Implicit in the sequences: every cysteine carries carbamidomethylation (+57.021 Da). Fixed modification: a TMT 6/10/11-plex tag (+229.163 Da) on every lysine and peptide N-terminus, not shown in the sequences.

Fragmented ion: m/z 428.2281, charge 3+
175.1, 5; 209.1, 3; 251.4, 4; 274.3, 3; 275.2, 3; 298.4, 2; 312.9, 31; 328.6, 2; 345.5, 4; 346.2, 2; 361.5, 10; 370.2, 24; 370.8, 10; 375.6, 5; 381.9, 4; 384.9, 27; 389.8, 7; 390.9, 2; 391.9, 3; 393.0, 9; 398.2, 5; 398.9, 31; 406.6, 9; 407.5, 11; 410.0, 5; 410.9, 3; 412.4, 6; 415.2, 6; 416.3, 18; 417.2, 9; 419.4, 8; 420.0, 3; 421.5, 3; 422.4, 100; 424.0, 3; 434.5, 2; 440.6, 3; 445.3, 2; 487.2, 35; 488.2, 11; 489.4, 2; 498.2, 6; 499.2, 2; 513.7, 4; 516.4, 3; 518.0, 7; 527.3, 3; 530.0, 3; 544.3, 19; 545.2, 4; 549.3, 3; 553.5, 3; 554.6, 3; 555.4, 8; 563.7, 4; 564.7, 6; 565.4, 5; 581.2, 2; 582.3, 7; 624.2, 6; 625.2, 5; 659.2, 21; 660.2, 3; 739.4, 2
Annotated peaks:
175.1  y1 +R
416.3  y3 +QL
487.2  y4 +A
312.9  y5 2+ +H
739.4  y6 +D
370.2  y6 2+
415.2  b2 +GQ
544.3  b3 +E
659.2  b4 +D
398.9  b5 2+ +H
422.4  parent-H2O 3+
488.2  y4 isotope
545.2  b3 isotope
660.2  b4 isotope
Best match: GQEDHAQLR - 99%
Precursor error: -0.3 ppm
Intensity explained: 55%
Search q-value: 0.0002
Source protein: Uncharacterized protein (PAPYR_1356, A0ABQ8UTL2)
Observed mass: 1281.662 Da

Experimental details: Sample organism: Paratrimastix pyriformis. Conditions of this sample: material: cells; tmt channels: differential centrifugation subcellular fractions (LOPIT). For digestion, trypsin was used. MS2 spectra: CID, acquired on Orbitrap Fusion. Low-resolution MS/MS; allow 0.5 m/z on fragment masses.